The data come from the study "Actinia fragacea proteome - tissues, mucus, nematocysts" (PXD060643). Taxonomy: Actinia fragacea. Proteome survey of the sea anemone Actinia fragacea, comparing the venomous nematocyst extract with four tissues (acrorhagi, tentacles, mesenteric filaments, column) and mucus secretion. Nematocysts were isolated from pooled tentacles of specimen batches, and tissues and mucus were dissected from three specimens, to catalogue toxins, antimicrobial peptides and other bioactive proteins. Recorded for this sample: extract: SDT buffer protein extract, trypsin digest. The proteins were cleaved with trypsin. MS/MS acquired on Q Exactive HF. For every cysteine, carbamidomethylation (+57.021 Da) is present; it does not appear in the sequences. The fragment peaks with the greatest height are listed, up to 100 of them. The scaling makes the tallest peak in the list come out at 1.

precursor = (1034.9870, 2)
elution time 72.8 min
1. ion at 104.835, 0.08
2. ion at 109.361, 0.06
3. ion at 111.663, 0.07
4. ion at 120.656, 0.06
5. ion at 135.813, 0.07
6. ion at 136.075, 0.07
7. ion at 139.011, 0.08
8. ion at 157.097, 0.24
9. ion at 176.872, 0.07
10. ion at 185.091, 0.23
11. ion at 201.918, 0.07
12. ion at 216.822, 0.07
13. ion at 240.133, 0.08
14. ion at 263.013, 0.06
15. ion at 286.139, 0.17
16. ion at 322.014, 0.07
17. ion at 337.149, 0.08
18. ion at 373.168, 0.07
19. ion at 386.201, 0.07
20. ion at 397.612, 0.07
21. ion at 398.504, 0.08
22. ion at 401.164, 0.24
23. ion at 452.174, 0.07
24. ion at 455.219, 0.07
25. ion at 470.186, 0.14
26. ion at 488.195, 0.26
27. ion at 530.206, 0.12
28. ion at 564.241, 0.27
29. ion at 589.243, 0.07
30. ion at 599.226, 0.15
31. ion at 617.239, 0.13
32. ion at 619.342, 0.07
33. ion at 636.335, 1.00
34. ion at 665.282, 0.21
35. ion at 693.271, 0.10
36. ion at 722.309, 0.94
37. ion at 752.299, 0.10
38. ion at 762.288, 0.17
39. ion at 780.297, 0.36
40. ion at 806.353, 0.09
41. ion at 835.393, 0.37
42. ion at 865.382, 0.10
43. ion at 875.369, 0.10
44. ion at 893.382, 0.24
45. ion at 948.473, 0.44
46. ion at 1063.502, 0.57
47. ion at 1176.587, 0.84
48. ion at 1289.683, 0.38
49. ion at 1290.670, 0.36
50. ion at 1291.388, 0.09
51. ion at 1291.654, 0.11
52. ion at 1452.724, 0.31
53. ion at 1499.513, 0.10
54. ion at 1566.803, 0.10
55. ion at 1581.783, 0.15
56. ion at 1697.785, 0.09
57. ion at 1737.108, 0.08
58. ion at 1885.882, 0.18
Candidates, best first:
* SPTSDEYILDLLGTCEQK (confidence 0.99)
Mods: only the fixed ones | Chemical formula: C88H141N21O34S | Share of listed intensity explained: 77% | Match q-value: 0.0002 | From protein: Coiled-coil domain-containing protein 151-like (LOC116308129, A0A6P8J9D0) | Residues: 433-450 | Measured neutral mass: 2067.959 Da
Peak identities: 136.075: immonium Y, 157.097: a2, 185.091: b2, 286.139: b3, 373.168: b4, 386.201: y3-H2O, 401.164: int(PTSD), 470.186: b5-H2O, 488.195: b5, 530.206: int(PTSDE), 564.241: y4, 589.243: a6, 599.226: b6-H2O, 617.239: b6, 636.335: y11-H2O++, 665.282: y5, 693.271: int(PTSDEY), 722.309: y6, 762.288: b7-H2O, 780.297: b7, 835.393: y7, 865.382: a8, 875.369: b8-H2O, 893.382: b8, 948.473: y8, 1063.502: y9, 1176.587: y10, 1289.683: y11, 1452.724: y12, 1581.783: y13